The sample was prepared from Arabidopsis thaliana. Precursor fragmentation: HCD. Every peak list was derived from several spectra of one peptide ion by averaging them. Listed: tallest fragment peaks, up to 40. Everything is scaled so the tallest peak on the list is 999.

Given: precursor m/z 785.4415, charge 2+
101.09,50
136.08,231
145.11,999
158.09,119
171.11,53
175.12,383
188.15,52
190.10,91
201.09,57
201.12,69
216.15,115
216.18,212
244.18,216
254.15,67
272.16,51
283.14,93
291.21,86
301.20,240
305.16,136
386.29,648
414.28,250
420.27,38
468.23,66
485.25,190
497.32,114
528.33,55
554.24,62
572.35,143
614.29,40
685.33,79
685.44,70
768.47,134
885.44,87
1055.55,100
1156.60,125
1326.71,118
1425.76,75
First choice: [iTRAQ4plex]-VGLTGLTVAEYFR
Confidence: 99%
Not ruled out: -
Mods: an iTRAQ 4-plex tag on the N-terminus; Elemental formula: C70[13C]3H116N17[15N]O20; Calculated mass: 1568.8684 Da; Matched intensity: 87%; Residues the ladder does not order: T7-V8, A9-E10, Y11-F12
Fragment assignments:
- 136.08: immonium Y
- 145.11: cleaved tag
- 158.09: y1-17
- 171.11: int. GL
- 175.12: y1
- 201.09: int. AE
- 201.12: int. TV
- 216.18: a1
- 244.18: b1
- 254.15: int. GLT-18
- 272.16: int. GLT
- 301.20: b2
- 305.16: y2-17
- 386.29: a3
- 414.28: b3
- 468.23: y3-17
- 485.25: y3
- 497.32: b4-18
- 572.35: b5
- 685.33: y5
- 685.44: b6
- 768.47: b7-18
- 885.44: y7
- 1055.55: y9
- 1156.60: y10
- 1326.71: y12